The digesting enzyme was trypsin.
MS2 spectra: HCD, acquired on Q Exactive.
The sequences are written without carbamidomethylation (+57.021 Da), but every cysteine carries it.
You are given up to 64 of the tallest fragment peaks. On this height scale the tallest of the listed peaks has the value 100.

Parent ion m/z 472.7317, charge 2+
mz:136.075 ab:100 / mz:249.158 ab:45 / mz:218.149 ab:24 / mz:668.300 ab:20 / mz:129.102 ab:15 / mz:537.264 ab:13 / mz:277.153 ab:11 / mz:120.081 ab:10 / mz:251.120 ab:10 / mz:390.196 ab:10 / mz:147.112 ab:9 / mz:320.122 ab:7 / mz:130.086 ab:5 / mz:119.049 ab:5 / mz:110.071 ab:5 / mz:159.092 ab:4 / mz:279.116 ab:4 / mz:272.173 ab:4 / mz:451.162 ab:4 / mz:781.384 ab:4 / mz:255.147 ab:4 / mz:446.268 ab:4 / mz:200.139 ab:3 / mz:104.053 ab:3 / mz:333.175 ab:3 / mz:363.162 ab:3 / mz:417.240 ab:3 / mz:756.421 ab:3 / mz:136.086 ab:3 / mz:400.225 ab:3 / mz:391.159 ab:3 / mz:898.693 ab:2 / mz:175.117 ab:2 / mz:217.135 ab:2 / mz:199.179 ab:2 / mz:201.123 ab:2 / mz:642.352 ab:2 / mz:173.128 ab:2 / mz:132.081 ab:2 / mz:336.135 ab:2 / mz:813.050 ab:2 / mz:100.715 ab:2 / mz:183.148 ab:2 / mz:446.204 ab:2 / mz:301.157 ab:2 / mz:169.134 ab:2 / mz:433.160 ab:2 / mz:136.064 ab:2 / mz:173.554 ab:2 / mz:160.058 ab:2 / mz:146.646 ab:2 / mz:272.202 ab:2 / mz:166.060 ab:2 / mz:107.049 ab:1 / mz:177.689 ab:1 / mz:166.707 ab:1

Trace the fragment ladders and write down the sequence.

Precursor m/z 472.7317, charge 2+, neutral mass 943.449 Da.

For the y series, read from the C-terminus and start from water plus a proton (19.018):
y1 147.112: +128.094 = K
y2 218.149: +71.037 = A
y3 333.175: +115.026 = D
y4 390.196: +57.021 = G
y5 537.264: +147.068 = F
y6 668.300: +131.036 = M
y7 781.384: +113.084 = L/I
Last y ion to MH+: 163.07 = Y

Calculated mass 943.447 Da; matched peptide YLMFGDAK. The ladders do not distinguish L from I.

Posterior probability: 99%
Assigned peaks: 104.053 (imm. M); 120.081 (imm. F); 129.102 (y(1)-H2O); 130.086 (y(1)-NH3); 136.075 (imm. Y); 147.112 (y(1)); 200.139 (y(2)-H2O); 201.123 (y(2)-NH3); 218.149 (y(2)); 249.158 (a(2)); 251.120 (internal MF-CO); 277.153 (b(2)); 279.116 (internal MF); 320.122 (internal FGD); 333.175 (y(3)); 336.135 (internal MFG); 390.196 (y(4)); 391.159 (internal FGDA); 451.162 (internal MFGD); 537.264 (y(5)); 668.300 (y(6)); 781.384 (y(7))